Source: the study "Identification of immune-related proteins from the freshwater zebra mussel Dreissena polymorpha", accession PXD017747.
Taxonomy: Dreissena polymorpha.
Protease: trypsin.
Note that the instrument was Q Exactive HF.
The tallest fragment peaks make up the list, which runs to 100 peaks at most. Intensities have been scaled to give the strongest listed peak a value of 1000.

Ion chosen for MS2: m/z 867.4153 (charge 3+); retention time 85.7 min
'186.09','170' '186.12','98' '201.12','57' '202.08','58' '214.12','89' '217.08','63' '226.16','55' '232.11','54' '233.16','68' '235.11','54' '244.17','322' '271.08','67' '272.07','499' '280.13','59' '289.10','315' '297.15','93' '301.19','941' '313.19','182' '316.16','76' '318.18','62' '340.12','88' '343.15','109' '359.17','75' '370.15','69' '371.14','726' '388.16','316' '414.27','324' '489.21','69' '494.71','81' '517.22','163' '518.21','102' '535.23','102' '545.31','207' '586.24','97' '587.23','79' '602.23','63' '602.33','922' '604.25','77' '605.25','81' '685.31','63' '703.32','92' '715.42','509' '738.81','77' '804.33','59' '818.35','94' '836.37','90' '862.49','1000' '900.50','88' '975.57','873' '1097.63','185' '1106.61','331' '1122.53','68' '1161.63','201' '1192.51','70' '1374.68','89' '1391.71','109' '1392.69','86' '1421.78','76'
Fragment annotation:
ion	m/z
int. NA	186.09
int. SN	202.08
int. DT	217.08
y2-H2O	226.16
int. FS	235.11
y2	244.17
b2-H2O	271.08
b2-NH3	272.07
b2	289.10
y3	301.19
int. FIG	318.18
int. NML	359.17
b3-H2O	370.15
b3-NH3	371.14
b3	388.16
y4	414.27
b4-H2O	517.22
b4-NH3	518.21
b4	535.23
y5	545.31
y6	602.33
b5-H2O	604.25
b5-NH3	605.25
b6-H2O	703.32
y7	715.42
b7-H2O	818.35
b7	836.37
y8	862.49
y9	975.57
y10	1106.61
b11-NH3	1192.51
y13-NH3	1374.68
y13	1391.71
Proposed sequence: QC[Carbamidomethyl]VFSVDTSNAGNNMLFIGMIGPK (very strong)
Molecular formula: C112H178N30O35S3
Precursor error: +0.3 ppm
Explained intensity: 80%
Cleavages seen: 14 of 23
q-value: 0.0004
Organism: Dreissena polymorpha
Measured neutral mass: 2599.224 Da
Order taken from the database: Q1-C2, S5-D7, T8-A11, G12-N14, P23-K24